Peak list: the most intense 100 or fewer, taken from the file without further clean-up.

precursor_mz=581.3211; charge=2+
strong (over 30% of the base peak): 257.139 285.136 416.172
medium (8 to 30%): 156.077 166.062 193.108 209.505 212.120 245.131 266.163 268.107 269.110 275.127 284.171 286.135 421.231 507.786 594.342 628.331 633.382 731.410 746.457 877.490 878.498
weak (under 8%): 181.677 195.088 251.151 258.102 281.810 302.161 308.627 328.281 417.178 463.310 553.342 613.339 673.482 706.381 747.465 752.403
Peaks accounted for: [(284.171, "y2"), (421.231, "y3"), (633.382, "y5"), (746.457, "y6"), (877.490, "y7"), (507.786, "y8^2"), (285.136, "b2"), (416.172, "b3"), (628.331, "b5"), (266.163, "y2-H2O"), (257.139, "a2"), (245.131, "internal-MI"), (251.151, "internal-IH"), (275.127, "internal-HH"), (417.178, "b3 M+1"), (747.465, "y6 M+1"), (878.498, "y7 M+1")]
Possible identities:
#1 FHMIVIHHK (prob. 99%)
PTMs: none
Theoretical neutral mass: 1160.6277 Da
Bond coverage: 7 of 8
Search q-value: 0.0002
Specificity: one end was not made by the enzyme
Stretches of unproven order: H8-K9

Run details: The sample was taken from Homo sapiens. The study compares the proteome of whole ejaculate with the proteomes of seminal plasma and spermatozoa separated from the same ejaculate. The aim is to judge whether ejaculate can serve as a simple specimen for protein markers of male fertility. Semen came from three healthy normozoospermic fertile donors; each fraction was measured by label-free shotgun proteomics with technical replicate injections. Sample conditions: material: whole ejaculate; clinical group: healthy normozoospermic fertile. enzyme=trypsin. The instrument used was Q Exactive HF.